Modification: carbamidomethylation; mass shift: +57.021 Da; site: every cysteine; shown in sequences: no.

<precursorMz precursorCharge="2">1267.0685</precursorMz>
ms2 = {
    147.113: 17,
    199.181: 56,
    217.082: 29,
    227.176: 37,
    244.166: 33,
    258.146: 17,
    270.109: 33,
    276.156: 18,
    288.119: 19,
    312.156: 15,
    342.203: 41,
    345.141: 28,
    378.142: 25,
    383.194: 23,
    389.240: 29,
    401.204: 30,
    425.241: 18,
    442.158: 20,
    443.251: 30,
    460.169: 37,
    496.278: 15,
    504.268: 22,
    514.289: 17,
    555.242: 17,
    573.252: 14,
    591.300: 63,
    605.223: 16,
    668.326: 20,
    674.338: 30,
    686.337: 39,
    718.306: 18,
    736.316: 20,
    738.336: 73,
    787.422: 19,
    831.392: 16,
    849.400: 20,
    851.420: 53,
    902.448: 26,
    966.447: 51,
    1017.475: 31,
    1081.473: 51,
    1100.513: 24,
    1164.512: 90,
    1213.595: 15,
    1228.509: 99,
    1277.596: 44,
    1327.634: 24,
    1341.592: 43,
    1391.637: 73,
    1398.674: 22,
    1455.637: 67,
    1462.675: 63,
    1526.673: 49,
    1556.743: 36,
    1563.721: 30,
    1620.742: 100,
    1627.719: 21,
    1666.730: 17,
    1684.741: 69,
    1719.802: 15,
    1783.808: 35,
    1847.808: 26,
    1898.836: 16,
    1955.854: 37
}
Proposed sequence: LIDTAGDYGTANIM(ox)DDIM(ox)SDLEK [0.99]
PTMs: oxidation on M14 and oxidation on M18 | Molecular formula: C105H169N25O43S2 | Calculated mass: 2532.1248 Da | Precursor mass error: -0.9 ppm | Matched intensity: 83% | Bond coverage: 20 of 22 | Stretches of unproven order: G6-D7
Peak annotations: 147.113 [y1], 276.156 [y2], 389.240 [y3], 504.268 [y4], 591.300 [y5], 738.336 [y6], 851.420 [y7], 966.447 [y8], 1081.473 [y9], 1228.509 [y10], 1341.592 [y11], 1455.637 [y12], 1526.673 [y13], 1627.719 [y14], 1684.741 [y15], 1847.808 [y16], 227.176 [b2], 342.203 [b3], 443.251 [b4], 514.289 [b5], 686.337 [b7], 849.400 [b8], 258.146 [y2-H2O], 674.338 [y6-CH4SO], 787.422 [y7-CH4SO], 902.448 [y8-CH4SO], 1017.475 [y9-CH4SO], 1164.512 [y10-CH4SO], 1277.596 [y11-CH4SO], 1391.637 [y12-CH4SO], 1462.675 [y13-CH4SO], 1563.721 [y14-CH4SO], 1620.742 [y15-CH4SO], 1666.730 [y15-H2O], 1783.808 [y16-CH4SO], 1898.836 [y17-CH4SO], 1955.854 [y18-CH4SO], 425.241 [b4-H2O], 496.278 [b5-H2O], 668.326 [b7-H2O], 831.392 [b8-H2O], 199.181 [a2], 217.082 [DT internal], 270.109 [DTA-H2O internal], 288.119 [DTA internal], 345.141 [DTAG internal], 401.204 [IDTA internal]

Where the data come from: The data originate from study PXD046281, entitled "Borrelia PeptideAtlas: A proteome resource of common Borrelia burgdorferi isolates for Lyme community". The sample was obtained from Borreliella burgdorferi. Conditions of this sample: run type: fraction series; strain: B31-5A4; extract: total proteome, high pH reversed-phase fractionation; fraction: fraction 11.